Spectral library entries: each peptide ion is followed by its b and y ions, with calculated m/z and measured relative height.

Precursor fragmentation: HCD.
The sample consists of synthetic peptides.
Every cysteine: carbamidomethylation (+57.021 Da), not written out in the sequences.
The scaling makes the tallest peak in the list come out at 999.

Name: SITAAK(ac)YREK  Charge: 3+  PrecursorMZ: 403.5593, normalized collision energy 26
147.113 = 50 = y_1+, 201.123 = 140 = b_2+
302.171 = 10 = b_3+, 383.216 = 70 = y_5++
418.735 = 380 = y_6++, 432.257 = 40 = y_3+
454.253 = 290 = y_7++, 504.777 = 999 = y_8++
561.319 = 20 = y_9++, 595.320 = 210 = y_4+
765.425 = 160 = y_5+, 836.462 = 390 = y_6+
907.500 = 40 = y_7+

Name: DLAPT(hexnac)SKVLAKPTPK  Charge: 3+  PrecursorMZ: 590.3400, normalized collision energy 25
147.113 = 10 = y_1+, 229.118 = 999 = b_2+
244.166 = 100 = y_2+, 300.155 = 350 = b_3+
442.266 = 70 = y_4+, 570.361 = 60 = y_5+
641.398 = 60 = y_6+, 735.432 = 909 = y_12++
754.482 = 30 = y_7+, 770.951 = 709 = y_13++
853.551 = 60 = y_8+

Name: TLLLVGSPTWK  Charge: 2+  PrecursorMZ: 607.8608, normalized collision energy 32
147.113 = 20 = y_1+, 215.139 = 999 = b_2+
328.223 = 609 = b_3+, 333.192 = 120 = y_2+
434.240 = 20 = y_3+, 441.307 = 120 = b_4+
531.293 = 350 = y_4+, 540.376 = 10 = b_5+
618.325 = 110 = y_5+, 675.346 = 739 = y_6+
774.414 = 779 = y_7+, 887.499 = 519 = y_8+
1000.583 = 360 = y_9+

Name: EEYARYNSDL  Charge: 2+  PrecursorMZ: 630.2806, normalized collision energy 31
132.102 = 719 = y_1+, 247.129 = 999 = y_2+
259.092 = 579 = b_2+, 334.161 = 110 = y_3+
649.294 = 130 = b_5+, 767.368 = 320 = y_6+
838.405 = 400 = y_7+, 926.400 = 200 = b_7+
1001.469 = 779 = y_8+, 1013.432 = 90 = b_8+
1128.459 = 330 = b_9+

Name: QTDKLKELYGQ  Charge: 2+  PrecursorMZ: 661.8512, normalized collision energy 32
147.076 = 999 = y_1+, 204.098 = 659 = y_2+
230.114 = 70 = b_2+, 367.161 = 250 = y_3+
586.320 = 70 = b_5+, 588.817 = 110 = b_10++
597.822 = 70 = y_10++, 737.383 = 200 = y_6+
850.467 = 140 = y_7+, 956.541 = 60 = b_8+
978.562 = 100 = y_8+, 1093.589 = 130 = y_9+
1119.604 = 60 = b_9+, 1176.626 = 90 = b_10+
1194.636 = 50 = y_10+

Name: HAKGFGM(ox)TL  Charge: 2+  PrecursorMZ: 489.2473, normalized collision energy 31
132.102 = 272 = y_1+, 209.103 = 840 = b_2+
233.150 = 999 = y_2+, 337.198 = 136 = b_3+
373.176 = 250 = b_7++, 380.185 = 45 = y_3+
394.220 = 91 = b_4+, 423.700 = 409 = b_8++
541.288 = 227 = b_5+, 598.310 = 340 = b_6+
745.345 = 386 = b_7+, 769.391 = 250 = y_7+
840.428 = 363 = y_8+, 846.393 = 114 = b_8+

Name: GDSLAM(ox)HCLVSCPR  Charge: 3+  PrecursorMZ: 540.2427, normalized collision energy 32
173.056 = 180 = b_2+, 175.119 = 60 = y_1+
260.088 = 190 = b_3+, 272.172 = 150 = y_2+
432.202 = 110 = y_3+, 446.212 = 20 = y_7++
514.742 = 609 = y_8++, 519.234 = 999 = y_4+
588.260 = 240 = y_9++, 618.303 = 639 = y_5+
623.778 = 729 = y_10++, 680.320 = 220 = y_11++
723.836 = 290 = y_12++, 728.303 = 30 = b_7+
731.387 = 340 = y_6+, 888.334 = 20 = b_8+
891.418 = 460 = y_7+, 1028.476 = 210 = y_8+

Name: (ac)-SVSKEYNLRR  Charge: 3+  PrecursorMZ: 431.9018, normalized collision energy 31
175.119 = 80 = y_1+, 229.118 = 10 = b_2+
361.209 = 90 = y_5++, 425.730 = 160 = y_6++
489.778 = 230 = y_7++, 533.294 = 999 = y_8++
582.828 = 180 = y_9++, 721.410 = 10 = y_5+
850.453 = 10 = y_6+

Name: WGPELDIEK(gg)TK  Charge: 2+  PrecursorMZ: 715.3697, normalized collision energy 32
147.113 = 90 = y_1+, 244.108 = 120 = b_2+
248.160 = 130 = y_2+, 341.161 = 40 = b_3+
470.203 = 60 = b_4+, 490.298 = 290 = y_3+
545.293 = 10 = y_8++, 583.287 = 60 = b_5+
593.819 = 999 = y_9++, 619.341 = 350 = y_4+
622.330 = 140 = y_10++, 732.425 = 400 = y_5+
811.398 = 20 = b_7+, 847.452 = 879 = y_6+
940.441 = 30 = b_8+, 960.536 = 779 = y_7+
1089.579 = 330 = y_8+, 1182.579 = 10 = b_9+
1186.631 = 280 = y_9+, 1243.653 = 400 = y_10+

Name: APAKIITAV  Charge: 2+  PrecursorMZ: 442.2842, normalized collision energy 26
118.086 = 529 = y_1+, 169.097 = 160 = b_2+
189.123 = 390 = y_2+, 240.134 = 40 = b_3+
290.171 = 90 = y_3+, 348.226 = 220 = b_7++
368.229 = 60 = b_4+, 383.745 = 110 = b_8++
406.766 = 999 = y_8++, 481.313 = 120 = b_5+
594.397 = 210 = b_6+, 644.434 = 60 = y_6+
695.445 = 470 = b_7+, 715.471 = 310 = y_7+
766.482 = 599 = b_8+, 812.524 = 110 = y_8+

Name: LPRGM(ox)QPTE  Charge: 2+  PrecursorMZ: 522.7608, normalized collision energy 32
148.060 = 130 = y_1+, 249.108 = 140 = y_2+
346.161 = 420 = y_3+, 350.184 = 130 = b_6++
367.245 = 40 = b_3+, 398.710 = 50 = b_7++
449.234 = 80 = b_8++, 466.219 = 50 = y_8++
571.302 = 120 = b_5+, 699.361 = 999 = b_6+
834.377 = 40 = y_7+, 897.461 = 70 = b_8+
931.430 = 90 = y_8+

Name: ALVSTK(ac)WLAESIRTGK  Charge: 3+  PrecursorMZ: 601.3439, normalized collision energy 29
147.113 = 50 = y_1+, 185.128 = 440 = b_2+
284.197 = 70 = b_3+, 305.182 = 30 = y_3+
431.243 = 40 = y_8++, 461.283 = 60 = y_4+
487.785 = 20 = y_9++, 574.367 = 40 = y_5+
580.825 = 100 = y_10++, 661.399 = 110 = y_6+
665.878 = 160 = y_11++, 716.401 = 260 = y_12++
759.917 = 999 = y_13++, 790.442 = 130 = y_7+
809.452 = 899 = y_14++, 828.461 = 30 = b_7+
861.479 = 280 = y_8+, 865.994 = 20 = y_15++
974.563 = 170 = y_9+, 1160.642 = 170 = y_10+
1330.748 = 20 = y_11+

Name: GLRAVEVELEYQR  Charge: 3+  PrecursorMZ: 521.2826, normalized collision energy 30
171.113 = 10 = b_2+, 175.119 = 150 = y_1+
303.178 = 130 = y_2+, 313.685 = 50 = b_6++
327.214 = 20 = b_3+, 354.687 = 50 = y_5++
363.219 = 50 = b_7++, 398.251 = 10 = b_4+
427.740 = 90 = b_8++, 466.241 = 739 = y_3+
497.319 = 120 = b_5+, 595.283 = 939 = y_4+
626.362 = 999 = b_6+, 708.367 = 859 = y_5+
725.430 = 500 = b_7+, 837.410 = 350 = y_6+
854.473 = 839 = b_8+, 936.479 = 70 = y_7+
967.557 = 80 = b_9+, 1096.600 = 40 = b_10+